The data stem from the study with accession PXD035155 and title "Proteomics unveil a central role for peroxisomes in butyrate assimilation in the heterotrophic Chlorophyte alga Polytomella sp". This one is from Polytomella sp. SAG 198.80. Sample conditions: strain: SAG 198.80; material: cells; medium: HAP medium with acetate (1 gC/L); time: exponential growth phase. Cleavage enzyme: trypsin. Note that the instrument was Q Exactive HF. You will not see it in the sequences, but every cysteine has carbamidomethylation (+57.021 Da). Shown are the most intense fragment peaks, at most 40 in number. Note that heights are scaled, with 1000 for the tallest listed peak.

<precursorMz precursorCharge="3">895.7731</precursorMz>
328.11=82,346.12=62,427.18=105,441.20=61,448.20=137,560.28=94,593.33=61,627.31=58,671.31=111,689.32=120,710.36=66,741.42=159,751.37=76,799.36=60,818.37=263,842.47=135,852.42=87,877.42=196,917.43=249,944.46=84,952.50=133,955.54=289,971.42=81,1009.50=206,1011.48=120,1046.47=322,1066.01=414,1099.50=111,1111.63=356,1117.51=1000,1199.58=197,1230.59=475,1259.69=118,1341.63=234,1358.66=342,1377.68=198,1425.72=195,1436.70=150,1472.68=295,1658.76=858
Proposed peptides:
  VVDETIAWIDANQLAEVEEFEHK (very likely, 90%)
Modifications: none; Monoisotopic mass: 2684.2970 Da; Intensity explained: 58%; Bond coverage: 10 of 22; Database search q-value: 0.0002; Source protein: Heat shock protein 70 (PPAR00522_LOCUS358, A0A7S0UIQ1); Position in protein: 583-605; Observed mass: 2684.297 Da; Order not shown by the fragments: V1-I9, D10-A11, F20-K23
Fragment matches:
1117.51,y_9
1658.76,y_14
1230.59,y_10
1358.66,y_11
1046.47,y_8
1472.68,y_12
818.37,y_6
917.43,y_7
1341.63,y_11-NH3
877.42,y_15-H2O²⁺
689.32,y_5
671.31,y_5-H2O
1099.50,y_9-H2O
560.28,y_4
328.11,int DET-H2O
346.12,int DET